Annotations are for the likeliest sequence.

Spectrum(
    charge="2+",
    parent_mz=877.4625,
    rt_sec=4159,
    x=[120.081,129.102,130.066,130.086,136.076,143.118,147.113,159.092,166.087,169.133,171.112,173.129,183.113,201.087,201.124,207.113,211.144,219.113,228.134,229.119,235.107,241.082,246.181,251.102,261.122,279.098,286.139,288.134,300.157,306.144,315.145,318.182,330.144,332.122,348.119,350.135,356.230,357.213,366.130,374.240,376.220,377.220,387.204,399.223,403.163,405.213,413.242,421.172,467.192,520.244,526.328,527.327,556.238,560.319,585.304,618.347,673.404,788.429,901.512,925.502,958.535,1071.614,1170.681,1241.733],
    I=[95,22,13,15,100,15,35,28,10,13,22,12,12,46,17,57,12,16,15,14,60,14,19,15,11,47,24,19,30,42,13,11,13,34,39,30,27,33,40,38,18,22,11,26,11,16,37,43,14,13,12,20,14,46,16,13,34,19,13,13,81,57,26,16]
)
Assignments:
mz,ion
147.113,y1 +K
246.181,y2 +V
374.240,y3 +Q
560.319,y4 +W
673.404,y5 +L
788.429,y6 +D
901.512,y7 +L
958.535,y8 +G
1071.614,y9 +L
1170.681,y10 +V
1241.733,y11 +A
279.098,b2 +YD
366.130,b3 +S
129.102,y1-H2O
130.086,y1-NH3
356.230,y3-H2O
357.213,y3-NH3
348.119,b3-H2O
251.102,a2
143.118,AV-CO internal
171.112,AV internal
201.124,LD-CO internal
207.113,SF-CO internal
219.113,FA internal
228.134,QV internal
229.119,LD internal
235.107,SF internal
286.139,GLD internal
288.134,SFA-H2O internal
306.144,SFA internal
315.145,WQ internal
318.182,FAV internal
332.122,DSF-H2O internal
350.135,DSF internal
399.223,LGLD internal
405.213,SFAV internal
421.172,DSFA internal
120.081,imm(F)
136.076,imm(Y)
159.092,imm(W)
Sequences that fit: {"YDSFAVLGLDLWQVK": "confident"}
Modified residues: none | Formula: C84H124N18O23 | Error: +1.0 ppm | Explained intensity: 77% | Taxon: Mus musculus | Cleavage: one end was not made by the enzyme

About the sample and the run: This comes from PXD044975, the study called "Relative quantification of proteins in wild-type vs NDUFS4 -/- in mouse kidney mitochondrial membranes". The sample was taken from Mus musculus. Sample details: material: kidney mitochondrial membranes; genotype: Ndufs4 knockout (-/-); health: Leigh syndrome model; time: age 4-5 weeks. Digest: trypsin. Fragment spectra were generated by HCD and measured on Q Exactive HF.